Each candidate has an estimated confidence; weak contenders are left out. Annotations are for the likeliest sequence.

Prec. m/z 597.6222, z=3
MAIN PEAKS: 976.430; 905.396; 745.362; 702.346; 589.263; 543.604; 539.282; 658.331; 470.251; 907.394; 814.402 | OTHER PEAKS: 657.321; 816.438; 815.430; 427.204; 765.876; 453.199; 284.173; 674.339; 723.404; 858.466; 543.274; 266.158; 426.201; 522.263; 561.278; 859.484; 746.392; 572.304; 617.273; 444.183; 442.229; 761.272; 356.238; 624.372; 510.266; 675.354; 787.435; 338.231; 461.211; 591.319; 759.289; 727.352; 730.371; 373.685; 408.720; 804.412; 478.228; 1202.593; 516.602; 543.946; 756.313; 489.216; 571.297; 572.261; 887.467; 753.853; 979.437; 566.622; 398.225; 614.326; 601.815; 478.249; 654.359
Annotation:
m/z 284.173: y2 +HK
m/z 470.251: y3 +W
m/z 571.297: y4 +T
m/z 658.331: y5 +S
m/z 745.362: y6 +S
m/z 905.396: y7 +C[Carbamidomethyl]
m/z 453.199: y7²⁺
m/z 976.430: y8 +A
m/z 1202.593: y10 +LL
m/z 765.876: y13²⁺ +AEQ
m/z 814.402: y14²⁺ +P
m/z 461.211: b4
m/z 589.263: b5 +Q
m/z 702.346: b6 +L
m/z 815.430: b7 +L
m/z 727.352: y6-H2O
m/z 657.321: y11-NH3²⁺
m/z 787.435: a7
m/z 426.201: PAEQ internal
m/z 442.229: AEQL internal
m/z 539.282: PAEQL internal
m/z 816.438: b7 iso1
Candidate sequences:
  YPAEQLLAC[Carbamidomethyl]SSTWHK | very high
Modified residues: carbamidomethylation on C9; Theoretical neutral mass: 1789.8458 Da; Matched intensity: 60%; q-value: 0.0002; Measured neutral mass: 1789.845 Da; Termini: one end was not made by the enzyme; Residues the ladder does not order: A3-E4, H14-K15

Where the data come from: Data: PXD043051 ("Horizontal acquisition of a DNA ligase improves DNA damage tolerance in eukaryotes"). Sampled organism(s): Adineta vaga. The protease used was trypsin. Acquisition was done on timsTOF Pro.